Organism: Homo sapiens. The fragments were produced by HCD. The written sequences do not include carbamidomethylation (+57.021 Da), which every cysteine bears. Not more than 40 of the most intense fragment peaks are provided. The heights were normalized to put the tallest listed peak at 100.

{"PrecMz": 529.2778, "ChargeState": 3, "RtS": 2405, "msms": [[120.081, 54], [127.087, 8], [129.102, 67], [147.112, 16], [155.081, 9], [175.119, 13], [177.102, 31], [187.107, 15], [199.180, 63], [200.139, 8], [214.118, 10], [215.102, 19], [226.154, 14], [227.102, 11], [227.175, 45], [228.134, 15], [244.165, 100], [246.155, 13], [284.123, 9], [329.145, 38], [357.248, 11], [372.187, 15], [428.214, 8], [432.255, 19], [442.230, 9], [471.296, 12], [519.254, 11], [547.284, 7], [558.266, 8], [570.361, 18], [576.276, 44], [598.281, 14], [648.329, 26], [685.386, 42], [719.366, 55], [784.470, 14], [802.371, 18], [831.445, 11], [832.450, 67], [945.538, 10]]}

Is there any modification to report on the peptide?
Modifications to report: none.

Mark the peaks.
147.112: y1 +K
244.165: y2 +P
357.248: y3 +L
471.296: y4 +N
570.361: y5 +V
685.386: y6 +D
519.254: b5
576.276: b6 +G
802.371: b8 +PE
558.266: b11++ +VDV
129.102: y1-H2O
226.154: y2-H2O
177.102: a2
284.123: internal EGP
329.145: internal DVN
372.187: internal KGEG
428.214: internal VDVN
442.230: internal DVNL
120.081: immonium F

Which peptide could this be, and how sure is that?
GFKGEGPEVDVNLPK, 0.99
Likely interfering peptide: ILIATDVASR/2 at m/z 529.81, with y1 175.119, b2 227.175, y4 432.255, y5 547.284, y6 648.329, y7 719.366, y8 832.450, y9 945.538